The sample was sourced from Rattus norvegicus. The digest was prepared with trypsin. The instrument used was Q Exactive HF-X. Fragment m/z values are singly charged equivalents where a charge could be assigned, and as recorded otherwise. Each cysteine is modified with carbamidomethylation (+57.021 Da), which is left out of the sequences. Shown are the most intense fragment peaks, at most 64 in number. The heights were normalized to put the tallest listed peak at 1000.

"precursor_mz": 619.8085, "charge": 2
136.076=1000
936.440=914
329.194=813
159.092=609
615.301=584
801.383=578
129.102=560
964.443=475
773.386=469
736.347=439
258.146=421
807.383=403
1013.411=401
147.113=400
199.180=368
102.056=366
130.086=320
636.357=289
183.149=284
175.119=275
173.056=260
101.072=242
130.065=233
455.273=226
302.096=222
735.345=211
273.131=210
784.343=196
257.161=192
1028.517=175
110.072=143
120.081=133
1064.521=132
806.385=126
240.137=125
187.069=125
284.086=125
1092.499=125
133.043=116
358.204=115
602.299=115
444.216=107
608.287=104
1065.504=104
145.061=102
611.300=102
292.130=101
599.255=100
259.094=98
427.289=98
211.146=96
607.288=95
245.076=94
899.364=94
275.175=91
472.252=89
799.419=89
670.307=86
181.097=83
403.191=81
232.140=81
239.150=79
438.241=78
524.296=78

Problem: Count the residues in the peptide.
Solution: The peptide has 9 residues.

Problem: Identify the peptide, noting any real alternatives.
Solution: RGQICWYQK (firm)

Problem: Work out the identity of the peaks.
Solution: y1 at 147.113 | y2 at 275.175 | y3 at 438.241 | y5 at 784.343 | b4 at 455.273 | b5 at 615.301 | b6 at 801.383 | b7 at 964.443 | b8 at 1092.499 | y1-H2O at 129.102 | y1-NH3 at 130.086 | y2-H2O at 257.161 | y2-NH3 at 258.146 | y4-NH3 at 607.288 | a6 at 773.386 | p-NH3^2 at 611.300 | imm Q at 101.072 | imm C(cam) at 133.043 | imm Y at 136.076 | imm W at 159.092

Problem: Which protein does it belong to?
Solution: Farnesyl pyrophosphate synthase (Fdps, P05369), residues 113 to 121; number of other genes with the same peptide: 1.